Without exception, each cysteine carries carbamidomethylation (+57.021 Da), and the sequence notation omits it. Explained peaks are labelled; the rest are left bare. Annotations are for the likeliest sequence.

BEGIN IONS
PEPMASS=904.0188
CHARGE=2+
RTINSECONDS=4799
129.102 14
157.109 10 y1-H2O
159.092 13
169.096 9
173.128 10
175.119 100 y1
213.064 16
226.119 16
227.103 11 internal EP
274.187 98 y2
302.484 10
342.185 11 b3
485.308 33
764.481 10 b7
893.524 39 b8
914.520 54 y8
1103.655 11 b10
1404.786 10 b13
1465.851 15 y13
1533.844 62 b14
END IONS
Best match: RANPVLLEPLMAVEVR
Estimated confidence: fairly confident
Alternatives: none
Modified residues: none
Molecular formula: C80H139N23O22S
Mass error: +2.5 ppm
Cleavages seen: 7 of 15
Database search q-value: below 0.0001
Precursor neutral mass: 1806.023 Da
Residues whose order the peaks leave open: R1-N3, P4-L7, P9-L10, M11-V13

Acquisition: Sample source (organism): Microbacterium sp. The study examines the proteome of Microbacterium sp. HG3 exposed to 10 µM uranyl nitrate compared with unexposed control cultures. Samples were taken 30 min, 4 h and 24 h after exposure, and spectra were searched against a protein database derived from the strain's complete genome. Recorded for this sample: strain: HG3. Enzymatic digestion was performed using trypsin. Measurements were performed with Q Exactive HF as the instrument.